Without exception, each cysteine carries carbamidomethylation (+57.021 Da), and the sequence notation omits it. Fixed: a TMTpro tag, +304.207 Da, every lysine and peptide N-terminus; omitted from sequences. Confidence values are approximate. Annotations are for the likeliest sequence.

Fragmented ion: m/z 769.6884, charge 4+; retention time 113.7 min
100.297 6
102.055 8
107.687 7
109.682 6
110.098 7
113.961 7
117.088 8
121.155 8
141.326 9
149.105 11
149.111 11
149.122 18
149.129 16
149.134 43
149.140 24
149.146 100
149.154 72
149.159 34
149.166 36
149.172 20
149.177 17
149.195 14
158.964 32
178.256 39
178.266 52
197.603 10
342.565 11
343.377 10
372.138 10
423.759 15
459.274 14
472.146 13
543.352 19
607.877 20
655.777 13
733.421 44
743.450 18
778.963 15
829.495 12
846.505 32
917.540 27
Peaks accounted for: [(543.352, "y4++"), (607.877, "y5++ +E"), (743.450, "y8++ +SAI"), (778.963, "y9++ +A"), (829.495, "y10++ +T"), (733.421, "b3 +EWL"), (846.505, "b4 +L"), (917.540, "b5 +A"), (102.055, "Imm-E")]
Call: EWLLAEETAATASAIEAMKK
Conf.: 0.90
Competing matches: none close
Error: +3.3 ppm
Share of listed intensity explained: 22%
Bond coverage: 8 of 19
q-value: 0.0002
Organism: Mus musculus
Order taken from the database: E1-L3, E6-A10, S13-I15, A17-K20

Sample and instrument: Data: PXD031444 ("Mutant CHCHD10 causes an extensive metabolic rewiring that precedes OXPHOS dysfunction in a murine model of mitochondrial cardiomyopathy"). The analysed material came from Mus musculus. Proteolysis: trypsin. Instrument: Orbitrap Fusion Lumos; fragmentation: HCD.